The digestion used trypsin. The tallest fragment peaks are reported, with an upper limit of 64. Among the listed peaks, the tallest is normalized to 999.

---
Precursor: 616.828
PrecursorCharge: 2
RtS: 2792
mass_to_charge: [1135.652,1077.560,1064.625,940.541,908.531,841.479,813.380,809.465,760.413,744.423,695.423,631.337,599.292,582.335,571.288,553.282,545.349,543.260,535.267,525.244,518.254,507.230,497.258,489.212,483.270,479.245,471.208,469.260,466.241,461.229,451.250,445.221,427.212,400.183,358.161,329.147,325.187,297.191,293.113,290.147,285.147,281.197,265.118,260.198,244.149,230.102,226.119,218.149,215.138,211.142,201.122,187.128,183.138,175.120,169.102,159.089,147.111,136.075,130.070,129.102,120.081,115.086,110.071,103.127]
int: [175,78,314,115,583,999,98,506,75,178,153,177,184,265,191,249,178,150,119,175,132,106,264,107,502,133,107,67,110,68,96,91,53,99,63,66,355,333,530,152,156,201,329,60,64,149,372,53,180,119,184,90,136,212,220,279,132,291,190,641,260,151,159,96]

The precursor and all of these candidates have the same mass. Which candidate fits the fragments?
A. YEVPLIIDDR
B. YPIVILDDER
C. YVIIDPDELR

YEVPLIIDDR, option A. Number of matched b and y ions: 8 for A, 1 for B and 1 for C.

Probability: 99%
Fragment annotation: 136.08 -> imm. Y, 175.12 -> y(1), 265.12 -> a(2), 290.15 -> y(2), 293.11 -> b(2), 518.25 -> y(4), 631.34 -> y(5), 744.42 -> y(6), 841.48 -> y(7), 940.54 -> y(8)